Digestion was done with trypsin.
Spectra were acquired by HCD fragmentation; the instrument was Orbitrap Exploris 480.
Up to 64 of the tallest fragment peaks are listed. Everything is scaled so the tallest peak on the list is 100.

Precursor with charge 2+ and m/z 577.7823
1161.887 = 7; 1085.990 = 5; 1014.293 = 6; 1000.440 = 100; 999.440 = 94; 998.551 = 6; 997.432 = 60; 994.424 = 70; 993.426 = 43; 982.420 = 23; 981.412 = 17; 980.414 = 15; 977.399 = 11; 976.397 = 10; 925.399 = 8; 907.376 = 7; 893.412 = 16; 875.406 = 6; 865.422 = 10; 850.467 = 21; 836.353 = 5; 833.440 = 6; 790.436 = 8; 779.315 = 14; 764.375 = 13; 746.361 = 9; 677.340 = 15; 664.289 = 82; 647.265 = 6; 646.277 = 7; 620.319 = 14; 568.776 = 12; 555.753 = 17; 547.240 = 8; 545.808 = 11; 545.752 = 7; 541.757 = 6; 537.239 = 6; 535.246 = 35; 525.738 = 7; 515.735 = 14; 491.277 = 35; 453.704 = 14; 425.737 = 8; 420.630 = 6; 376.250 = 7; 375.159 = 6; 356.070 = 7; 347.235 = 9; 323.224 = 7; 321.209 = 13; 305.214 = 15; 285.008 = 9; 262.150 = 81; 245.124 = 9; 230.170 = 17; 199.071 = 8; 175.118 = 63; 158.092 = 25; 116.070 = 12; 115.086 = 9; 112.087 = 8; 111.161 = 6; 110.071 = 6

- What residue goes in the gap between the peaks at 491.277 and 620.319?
  The distance between the peaks is 129.042, which fits the residue mass of glutamate (E), 129.043.

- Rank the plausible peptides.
  (+304.21)-ADEGSESR (confidence 99%)

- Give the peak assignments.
  * 664.289 = y_6
* 262.150 = y_2
* 175.118 = y_1
* 491.277 = b_2
* 535.246 = y_5
* 158.092 = y_1-17
* 893.412 = b_6
* 677.340 = b_4
* 305.214 = intact tag
* 779.315 = y_7
* 620.319 = b_3
* 764.375 = b_5
* 568.776 = parent-18^2+
* 865.422 = a_6
* 746.361 = b_5-18
* 245.124 = y_2-17
* 112.087 = Imm-R-17
* 646.277 = y_6-18
* 376.250 = b_1
* 647.265 = y_6-17
* 875.406 = b_6-18

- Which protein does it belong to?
  Intron Large complex component GCFC2 (GCFC2, P16383), residues 84 to 91.